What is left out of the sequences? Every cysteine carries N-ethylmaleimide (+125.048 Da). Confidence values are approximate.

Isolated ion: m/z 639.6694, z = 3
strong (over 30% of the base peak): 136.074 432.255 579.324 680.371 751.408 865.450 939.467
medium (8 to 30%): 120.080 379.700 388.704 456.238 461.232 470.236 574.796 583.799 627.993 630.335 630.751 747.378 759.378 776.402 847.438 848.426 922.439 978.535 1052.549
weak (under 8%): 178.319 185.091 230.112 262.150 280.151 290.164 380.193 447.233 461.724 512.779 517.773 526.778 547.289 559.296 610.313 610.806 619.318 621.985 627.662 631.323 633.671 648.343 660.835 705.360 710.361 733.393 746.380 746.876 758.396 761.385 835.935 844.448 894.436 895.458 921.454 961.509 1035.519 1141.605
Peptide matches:
1. QTPHLAQYLNATFGLSR (0.99)
Formula: C86H133N25O25; Theoretical neutral mass: 1915.9904 Da; Explained intensity: 87%; Bond coverage: 10 of 16; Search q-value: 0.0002; Neutral mass: 1915.986 Da; Stretches of unproven order: Q1-T2, P3-A6, G14-L15, S16-R17
Ions assigned: 120.080 is Imm-F, 136.074 is Imm-Y, 230.112 is b2, 262.150 is y2, 280.151 is b5-H2O^2, 290.164 is y5^2, 379.700 is b7-H2O^2, 380.193 is b7-NH3^2, 388.704 is b7^2, 432.255 is y4, 461.232 is b8-H2O^2, 461.724 is b8-NH3^2, 470.236 is b8^2, 517.773 is b9-H2O^2, 526.778 is b9^2, 559.296 is b5-H2O, 574.796 is b10-H2O^2, 579.324 is y5, 583.799 is b10^2, 610.313 is b11-H2O^2, 610.806 is b11-NH3^2, 619.318 is b11^2, 630.335 is b6-H2O, 631.323 is b6-NH3, 633.671 is precursor-H2O^3, 648.343 is b6, 660.835 is b12-H2O^2, 680.371 is y6, 710.361 is PHLAQY internal, 733.393 is y7-H2O, 751.408 is y7, 758.396 is b7-H2O, 759.378 is b7-NH3, 776.402 is b7, 835.935 is y15-NH3^2, 844.448 is y15^2, 847.438 is y8-H2O, 848.426 is y8-NH3, 865.450 is y8, 921.454 is b8-H2O, 922.439 is b8-NH3, 939.467 is b8, 961.509 is y9-NH3, 978.535 is y9, 1035.519 is b9-NH3, 1052.549 is b9, 1141.605 is y10

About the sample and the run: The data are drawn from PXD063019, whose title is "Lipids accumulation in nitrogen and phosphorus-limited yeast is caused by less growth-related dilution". The study's record names Yarrowia lipolytica and Rhodotorula toruloides. Sample conditions: strain: IFO0880; material: cells; method: label-free data-dependent acquisition, Orbitrap Fusion Lumos. Enzymatic digestion was performed using trypsin. Fragmented by HCD.